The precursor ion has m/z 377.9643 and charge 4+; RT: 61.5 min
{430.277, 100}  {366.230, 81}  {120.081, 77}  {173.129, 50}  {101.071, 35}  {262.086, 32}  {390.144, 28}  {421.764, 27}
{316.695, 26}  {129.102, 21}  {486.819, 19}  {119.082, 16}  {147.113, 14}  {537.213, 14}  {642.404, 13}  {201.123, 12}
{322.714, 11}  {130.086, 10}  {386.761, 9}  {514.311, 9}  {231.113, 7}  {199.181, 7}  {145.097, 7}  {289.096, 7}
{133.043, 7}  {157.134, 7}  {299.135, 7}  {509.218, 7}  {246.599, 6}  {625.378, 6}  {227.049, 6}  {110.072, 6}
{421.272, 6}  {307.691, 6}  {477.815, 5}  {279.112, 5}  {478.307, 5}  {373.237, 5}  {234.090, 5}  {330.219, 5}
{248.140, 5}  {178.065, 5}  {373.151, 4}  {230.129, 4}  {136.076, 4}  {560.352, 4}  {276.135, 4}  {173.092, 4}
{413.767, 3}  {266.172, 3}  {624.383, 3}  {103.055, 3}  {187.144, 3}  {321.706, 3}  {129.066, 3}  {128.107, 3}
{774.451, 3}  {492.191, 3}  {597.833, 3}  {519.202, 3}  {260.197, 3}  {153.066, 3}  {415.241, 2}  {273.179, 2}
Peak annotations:
147.113 → y1
330.219 → y5++
386.761 → y6++
430.277 → y7++
486.819 → y8++
560.352 → y9++
624.383 → y10++
262.086 → b2
390.144 → b3
537.213 → b4
129.102 → y1-H2O
130.086 → y1-NH3
642.404 → y5-NH3
321.706 → y5-NH3++
421.272 → y7-H2O++
421.764 → y7-NH3++
477.815 → y8-H2O++
478.307 → y8-NH3++
519.202 → b4-H2O
234.090 → a2
509.218 → a4
173.129 → int LS-CO
201.123 → int LS
248.140 → int QF-CO
276.135 → int QF
289.096 → int C(cam)Q
101.071 → imm(Q)
120.081 → imm(F)
133.043 → imm(C(cam))
Matches:
* TC(cam)QFLSITRRVK (almost certain)
Modifications: carbamidomethylation on C2
Calculated mass: 1507.8293 Da
Mass error: -0.8 ppm
Explained intensity: 66%
Backbone bonds with an ion: 7 of 11
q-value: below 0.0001
Species: Mus musculus
Precursor neutral mass: 1507.828 Da
Stretches of unproven order: T1-C2, T8-V11

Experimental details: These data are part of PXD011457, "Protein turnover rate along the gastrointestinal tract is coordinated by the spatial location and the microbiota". Species: Mus musculus. Experimental condition: fraction: SAX fraction pH 11. Digestion was done with trypsin. Fragmentation: HCD.